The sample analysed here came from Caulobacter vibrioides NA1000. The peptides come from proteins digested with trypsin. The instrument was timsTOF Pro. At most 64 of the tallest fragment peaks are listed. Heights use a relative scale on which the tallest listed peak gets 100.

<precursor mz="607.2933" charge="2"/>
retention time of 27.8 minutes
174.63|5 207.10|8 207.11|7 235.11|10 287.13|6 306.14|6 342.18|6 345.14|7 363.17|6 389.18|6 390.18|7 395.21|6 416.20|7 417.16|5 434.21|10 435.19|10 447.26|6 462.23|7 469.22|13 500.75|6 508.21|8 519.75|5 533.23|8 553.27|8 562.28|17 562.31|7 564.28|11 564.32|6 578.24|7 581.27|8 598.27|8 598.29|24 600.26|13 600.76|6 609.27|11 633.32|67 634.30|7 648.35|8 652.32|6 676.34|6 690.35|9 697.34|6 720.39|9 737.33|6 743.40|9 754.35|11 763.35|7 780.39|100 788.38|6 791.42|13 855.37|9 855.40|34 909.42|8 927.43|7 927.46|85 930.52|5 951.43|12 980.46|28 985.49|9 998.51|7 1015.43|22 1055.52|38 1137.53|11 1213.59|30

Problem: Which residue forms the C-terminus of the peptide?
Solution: K = lysine.

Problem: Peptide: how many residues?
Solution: The peptide is 12 residues long.

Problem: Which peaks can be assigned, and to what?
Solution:
y4: 447.26
y5 +D: 562.28
y6 +A: 633.32
y7 +F: 780.39
y8 +F: 927.46
y9 +A: 998.51
y10 +G: 1055.52
b4: 287.13
b5 +F: 434.21
b6 +F: 581.27
b7 +A: 652.32
y7-17: 763.35
y10-17(2+): 519.75
b5-18: 416.20
b7-18: 634.30
p-18(2+): 598.29
p: 1213.59

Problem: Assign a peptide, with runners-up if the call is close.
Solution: SAGAFFADQATK, probability 0.99

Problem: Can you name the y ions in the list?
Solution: y4, y5, y6, y7, y8, y9 and y10.

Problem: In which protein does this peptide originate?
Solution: Secreted protease sapA (sapA, A0A0H3C6K3), residues 628 to 639.

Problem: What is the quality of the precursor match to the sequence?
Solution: Referenced to the computed m/z of 607.2960, the error is -4.5 ppm.

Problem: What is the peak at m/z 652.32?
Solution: For m/z 652.32, the assignment is b7: the first 7 residues (SAGAFFA), charge 1+.